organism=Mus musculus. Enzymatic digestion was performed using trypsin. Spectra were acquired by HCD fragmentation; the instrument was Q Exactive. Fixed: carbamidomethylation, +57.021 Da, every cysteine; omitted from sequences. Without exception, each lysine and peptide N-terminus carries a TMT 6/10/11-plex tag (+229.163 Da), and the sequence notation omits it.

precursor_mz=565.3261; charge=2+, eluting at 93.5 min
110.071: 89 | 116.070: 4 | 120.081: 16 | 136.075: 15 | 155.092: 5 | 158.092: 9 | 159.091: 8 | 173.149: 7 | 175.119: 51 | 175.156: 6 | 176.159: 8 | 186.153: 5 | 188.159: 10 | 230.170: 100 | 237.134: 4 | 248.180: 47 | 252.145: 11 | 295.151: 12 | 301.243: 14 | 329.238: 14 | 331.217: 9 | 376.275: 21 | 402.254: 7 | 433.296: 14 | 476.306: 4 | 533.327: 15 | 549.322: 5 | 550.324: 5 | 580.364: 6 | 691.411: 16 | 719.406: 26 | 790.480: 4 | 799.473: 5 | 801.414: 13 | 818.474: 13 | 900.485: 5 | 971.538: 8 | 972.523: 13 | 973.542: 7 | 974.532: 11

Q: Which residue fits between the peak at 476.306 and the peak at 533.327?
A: The gap equals 57.021 and corresponds to glycine (G), which has a residue mass of 57.021.

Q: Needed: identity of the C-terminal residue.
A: Residue: arginine (R).

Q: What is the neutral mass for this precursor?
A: First m/z − 1.00728, then × 2: 1128.638 Da.

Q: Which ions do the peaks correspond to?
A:
ion	m/z
y1	175.119
y6	801.414
b1	329.238
b2	476.306
b3	533.327
b4	719.406
b5	818.474
y1-NH3	158.092
y2-NH3	295.151
a1	301.243
a4	691.411
a5	790.480
int VH	237.134
H immonium	110.071
F immonium	120.081
W immonium	159.091
tag ion	230.170

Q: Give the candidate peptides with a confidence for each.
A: VFGWVHR (99%)

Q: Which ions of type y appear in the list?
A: y1 and y6.

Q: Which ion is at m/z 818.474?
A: m/z 818.474: b5, the first 5 residues (VFGWV), charge 1+.